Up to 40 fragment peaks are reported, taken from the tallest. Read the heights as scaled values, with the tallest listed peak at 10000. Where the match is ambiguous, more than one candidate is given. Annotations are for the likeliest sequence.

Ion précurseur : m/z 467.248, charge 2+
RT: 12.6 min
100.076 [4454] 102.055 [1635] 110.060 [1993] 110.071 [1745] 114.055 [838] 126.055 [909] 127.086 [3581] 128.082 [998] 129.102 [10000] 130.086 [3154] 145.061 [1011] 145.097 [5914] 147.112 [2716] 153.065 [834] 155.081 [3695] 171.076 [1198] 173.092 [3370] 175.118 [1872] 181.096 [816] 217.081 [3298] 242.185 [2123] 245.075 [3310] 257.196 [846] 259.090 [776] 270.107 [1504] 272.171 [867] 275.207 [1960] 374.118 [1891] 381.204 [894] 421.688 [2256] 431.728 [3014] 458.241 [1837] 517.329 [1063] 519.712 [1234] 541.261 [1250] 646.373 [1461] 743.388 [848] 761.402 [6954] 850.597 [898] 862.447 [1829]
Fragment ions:
- y(1) +K, 147.11
- y(2) +K, 275.21
- y(4) +EL, 517.33
- y(5) +E, 646.37
- y(6) +D, 761.40
- y(6)(2+), 381.20
- y(7) +T, 862.45
- y(7)(2+), 431.73
- b(2) +AT, 173.09
- y(1)-H2O, 129.10
- y(1)-NH3, 130.09
- y(2)-H2O, 257.20
- y(6)-H2O, 743.39
- b(2)-H2O, 155.08
- b(3)-H2O, 270.11
- a(2), 145.10
- parent-H2O(2+), 458.24
- int TD, 217.08
- int LK, 242.19
- int DE, 245.08
- int EE, 259.09
- int DEE, 374.12
- imm E, 102.06
Sequence: ATDEELKK
Confidence in the match: almost certain, 99%
Competing matches: n/a
Theoretical neutral mass: 932.4815 Da
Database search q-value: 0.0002
Residues the ladder does not order: E5-L6

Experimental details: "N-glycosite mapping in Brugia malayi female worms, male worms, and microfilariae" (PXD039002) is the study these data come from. The sample originates from Brugia malayi. The sample: material: whole worms; time: adult male; treatment: PNGase F deglycosylation in 18O water; extract: total tryptic peptides (no enrichment). The protein sample was treated with trypsin for digestion. For these measurements the instrument was Q Exactive.